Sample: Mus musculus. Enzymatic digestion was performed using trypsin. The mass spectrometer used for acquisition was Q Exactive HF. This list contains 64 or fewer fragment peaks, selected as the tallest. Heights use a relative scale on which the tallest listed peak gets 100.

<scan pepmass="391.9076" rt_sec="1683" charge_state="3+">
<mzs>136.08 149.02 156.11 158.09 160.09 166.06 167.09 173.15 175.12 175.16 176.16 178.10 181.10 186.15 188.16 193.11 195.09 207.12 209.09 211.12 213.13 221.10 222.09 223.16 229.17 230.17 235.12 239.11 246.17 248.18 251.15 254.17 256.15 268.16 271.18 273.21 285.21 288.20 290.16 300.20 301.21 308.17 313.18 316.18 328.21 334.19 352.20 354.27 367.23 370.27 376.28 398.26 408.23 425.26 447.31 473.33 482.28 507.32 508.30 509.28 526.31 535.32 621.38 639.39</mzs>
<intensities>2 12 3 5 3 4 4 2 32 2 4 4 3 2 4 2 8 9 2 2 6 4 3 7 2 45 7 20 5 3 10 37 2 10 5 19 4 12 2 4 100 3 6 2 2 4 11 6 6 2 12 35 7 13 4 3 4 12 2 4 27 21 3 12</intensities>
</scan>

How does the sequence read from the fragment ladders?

The neutral mass of the precursor (m/z 391.9076, 3+) is 1172.701 Da.

From the C-terminus, the y series, with water plus one proton (19.018) as its origin:
y1 175.12: +156.10 = R
y2 288.20: +113.08 = L/I
y3 425.26: +137.06 = H
y4 526.31: +101.05 = T
y5 639.39: +113.08 = L/I
Delta (MH+ - last y): 534.32 = unidentified residues

b series, N-terminal residue first, counted from a proton (1.007):
b1 301.21: +300.20 = A with the terminal +229.16
b2 398.26: +97.05 = P
b3 535.32: +137.06 = H

Matched peptide: [+229.1629]-APHLTHLR. Calculated mass: 1172.698 Da. Note that the steps do not separate L from I.

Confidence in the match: 99%
Peak annotations: b1 = 301.21; intact tag = 230.17; b2 = 398.26; y1 = 175.12; y4 = 526.31; b3 = 535.32; internal TH = 239.11; a1 = 273.21; y3 = 425.26; y5 = 639.39; y2 = 288.20; a3 = 507.32; internal HLT = 352.20; internal HL = 251.15; b3++ = 268.16; internal PH-CO = 207.12; internal HL-CO = 223.16; y3-NH3 = 408.23; internal PH = 235.12; y3++ = 213.13; y1-NH3 = 158.09; y2-NH3 = 271.18; internal HLT-H2O = 334.19; y4-NH3 = 509.28; internal TH-H2O = 221.10; y5-H2O = 621.38; internal TH-CO = 211.12; y4-H2O = 508.30; a2 = 370.27